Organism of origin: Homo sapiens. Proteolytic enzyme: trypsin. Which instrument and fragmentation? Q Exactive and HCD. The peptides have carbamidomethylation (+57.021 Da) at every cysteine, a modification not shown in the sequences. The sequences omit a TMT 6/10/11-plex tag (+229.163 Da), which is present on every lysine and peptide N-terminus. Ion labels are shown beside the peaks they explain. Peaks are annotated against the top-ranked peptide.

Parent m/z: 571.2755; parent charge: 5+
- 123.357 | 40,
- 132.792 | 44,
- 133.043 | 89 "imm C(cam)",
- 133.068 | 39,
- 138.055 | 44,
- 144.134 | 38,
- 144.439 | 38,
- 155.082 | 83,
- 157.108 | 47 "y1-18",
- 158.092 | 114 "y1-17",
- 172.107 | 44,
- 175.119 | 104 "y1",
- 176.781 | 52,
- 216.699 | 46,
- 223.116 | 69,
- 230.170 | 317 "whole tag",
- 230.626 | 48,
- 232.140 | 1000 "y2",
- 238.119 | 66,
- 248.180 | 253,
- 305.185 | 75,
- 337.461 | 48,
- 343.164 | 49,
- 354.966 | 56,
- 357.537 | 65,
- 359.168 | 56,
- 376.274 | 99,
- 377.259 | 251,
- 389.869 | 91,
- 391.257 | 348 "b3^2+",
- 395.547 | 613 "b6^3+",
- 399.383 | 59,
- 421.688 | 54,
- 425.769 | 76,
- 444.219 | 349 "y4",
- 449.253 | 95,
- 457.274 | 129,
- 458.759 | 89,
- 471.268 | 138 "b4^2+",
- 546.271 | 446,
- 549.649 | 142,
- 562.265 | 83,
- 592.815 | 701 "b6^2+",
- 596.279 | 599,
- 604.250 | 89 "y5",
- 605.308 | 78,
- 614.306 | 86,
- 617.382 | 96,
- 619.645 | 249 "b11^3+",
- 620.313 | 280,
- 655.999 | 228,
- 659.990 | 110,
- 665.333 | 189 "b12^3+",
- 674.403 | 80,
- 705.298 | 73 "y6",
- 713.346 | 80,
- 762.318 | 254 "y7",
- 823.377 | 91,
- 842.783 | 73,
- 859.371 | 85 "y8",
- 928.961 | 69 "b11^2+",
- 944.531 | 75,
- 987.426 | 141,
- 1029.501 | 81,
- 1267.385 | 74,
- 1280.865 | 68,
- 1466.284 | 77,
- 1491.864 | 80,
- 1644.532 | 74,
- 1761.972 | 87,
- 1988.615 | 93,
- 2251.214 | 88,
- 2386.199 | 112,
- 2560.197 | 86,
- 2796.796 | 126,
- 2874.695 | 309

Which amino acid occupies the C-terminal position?
Arginine, i.e. R.

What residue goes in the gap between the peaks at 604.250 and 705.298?
Gap: 101.048 | Match: threonine (T) | Residue mass: 101.048

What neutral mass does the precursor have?
2851.341 Da. Working: subtract the proton mass 1.00728 from the m/z, then multiply by 5.

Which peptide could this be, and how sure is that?
* KGHCQDINECRHPGTCPDGR (near certain)

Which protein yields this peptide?
Latent-transforming growth factor beta-binding protein 2 (LTBP2, Q14767), residues 965 to 984.